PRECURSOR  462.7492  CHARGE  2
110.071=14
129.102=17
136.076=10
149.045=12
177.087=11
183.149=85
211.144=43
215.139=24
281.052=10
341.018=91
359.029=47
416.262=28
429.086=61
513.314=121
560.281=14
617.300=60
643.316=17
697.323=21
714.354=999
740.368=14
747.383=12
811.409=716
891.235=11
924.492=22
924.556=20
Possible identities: {"LPPGNAREA": "confident"}
Explained intensity: 79%
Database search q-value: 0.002
Stretches of unproven order: N5-A9
Fragment matches:
183.149: a2
211.144: b2
560.281: y5
617.300: y6
697.323: y7-NH3
714.354: y7
811.409: y8
924.492: parent

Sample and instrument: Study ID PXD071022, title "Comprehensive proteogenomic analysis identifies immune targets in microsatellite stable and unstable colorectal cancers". Source organism: Homo sapiens. Conditions of this sample: material: primary tumor tissue (colon); clinical group: colorectal adenocarcinoma; extract: HLA class I peptides (W6/32 immunoprecipitation). Sample preparation did not include digestion with a protease. The peptides were measured on Orbitrap Ascend.